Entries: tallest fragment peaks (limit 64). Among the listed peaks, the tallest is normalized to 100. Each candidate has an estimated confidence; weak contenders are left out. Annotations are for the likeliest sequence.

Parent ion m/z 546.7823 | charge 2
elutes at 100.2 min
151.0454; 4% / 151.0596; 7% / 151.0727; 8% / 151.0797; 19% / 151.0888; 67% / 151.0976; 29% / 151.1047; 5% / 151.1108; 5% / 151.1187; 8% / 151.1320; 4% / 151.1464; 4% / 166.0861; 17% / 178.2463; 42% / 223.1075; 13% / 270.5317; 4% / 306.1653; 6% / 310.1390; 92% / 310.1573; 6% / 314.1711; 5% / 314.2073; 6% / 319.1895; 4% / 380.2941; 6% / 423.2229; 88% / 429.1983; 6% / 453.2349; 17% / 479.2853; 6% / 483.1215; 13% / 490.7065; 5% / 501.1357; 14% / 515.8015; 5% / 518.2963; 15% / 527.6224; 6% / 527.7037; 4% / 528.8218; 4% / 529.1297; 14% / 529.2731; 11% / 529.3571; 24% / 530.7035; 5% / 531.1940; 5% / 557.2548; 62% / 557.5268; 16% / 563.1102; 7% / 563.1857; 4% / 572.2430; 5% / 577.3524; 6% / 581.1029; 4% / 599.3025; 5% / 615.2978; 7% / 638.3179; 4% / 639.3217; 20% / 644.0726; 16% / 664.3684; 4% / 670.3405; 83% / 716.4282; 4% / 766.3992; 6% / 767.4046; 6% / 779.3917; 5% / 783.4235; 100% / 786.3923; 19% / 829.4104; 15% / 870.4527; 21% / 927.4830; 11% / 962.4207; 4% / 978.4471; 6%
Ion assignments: 166.0861 y1+ | 223.1075 y2+ | 310.1390 y3+ | 423.2229 y4+ | 664.3684 y6+ | 779.3917 y7+ | 314.1711 b3+ | 429.1983 b4+ | 557.2548 b5+ | 670.3405 b6+ | 783.4235 b7+ | 870.4527 b8+ | 927.4830 b9+ | 518.2963 y5-H2O+ | 766.3992 b7-NH3+ | 314.2073 int(LLS)
First choice: AELDQLLSGF
Confidence in the match: very high, 99%
Formula: C49H77N11O17; Monoisotopic mass: 1091.5499 Da; Mass error: +0.1 ppm; Matched intensity: 51%; Cleavages seen: 7 of 9; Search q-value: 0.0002; Source protein: Tensin-3 (TNS3, Q68CZ2); Location: 423-432; Protein's organism: Homo sapiens; Precursor neutral mass: 1091.550 Da

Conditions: Source species: Homo sapiens. Undigested sample; no protease applied. Spectra were acquired by CID fragmentation.